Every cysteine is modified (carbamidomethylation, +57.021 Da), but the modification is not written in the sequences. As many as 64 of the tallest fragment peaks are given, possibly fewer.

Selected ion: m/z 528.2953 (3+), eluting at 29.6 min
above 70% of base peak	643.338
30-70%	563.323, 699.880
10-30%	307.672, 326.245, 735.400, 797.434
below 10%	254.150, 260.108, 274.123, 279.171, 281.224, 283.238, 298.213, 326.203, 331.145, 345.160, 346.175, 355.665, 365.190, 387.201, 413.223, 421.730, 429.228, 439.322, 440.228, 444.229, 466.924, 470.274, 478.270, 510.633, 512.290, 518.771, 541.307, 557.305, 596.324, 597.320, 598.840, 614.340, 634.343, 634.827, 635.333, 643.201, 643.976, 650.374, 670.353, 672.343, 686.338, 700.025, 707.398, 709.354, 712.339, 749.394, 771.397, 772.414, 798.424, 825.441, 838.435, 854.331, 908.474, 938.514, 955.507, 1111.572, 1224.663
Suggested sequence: LAICAVLLDARPDR (confidence 99%)
Mods: only the fixed ones; Calculated monoisotopic mass: 1581.8661 Da; Precursor error: -1.3 ppm; Intensity explained: 74%; Bonds covered: 9 of 13; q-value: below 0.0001; Neutral mass: 1581.864 Da; Order taken from the database: A5-V6, A10-R11, P12-R14
Assigned peaks:
| m/z | ion |
|---|---|
| 274.123 | internal IC |
| 298.213 | b3 |
| 307.672 | y5(2+) |
| 326.245 | internal VLL |
| 331.145 | internal CAV |
| 345.160 | internal AIC |
| 365.190 | y6(2+) |
| 387.201 | y3 |
| 421.730 | y7(2+) |
| 429.228 | y11(3+) |
| 440.228 | internal DARP |
| 444.229 | internal ICAV |
| 466.924 | y12(3+) |
| 478.270 | y8(2+) |
| 563.323 | y10(2+) |
| 596.324 | y5-H2O |
| 598.840 | b11(2+) |
| 614.340 | y5 |
| 634.827 | y11-NH3(2+) |
| 635.333 | y11-NH3(2+) 13C |
| 643.338 | y11(2+) |
| 699.880 | y12(2+) |
| 712.339 | y6-NH3 |
| 735.400 | y13(2+) |
| 938.514 | y8-NH3 |

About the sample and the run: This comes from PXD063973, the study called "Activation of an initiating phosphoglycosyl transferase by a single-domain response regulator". The sample was obtained from Myxococcus xanthus DK 1622. Sample details: strain: DK1622 background; material: cells. Digestion protease: trypsin. Instrument: Orbitrap Exploris 480; fragmentation: HCD.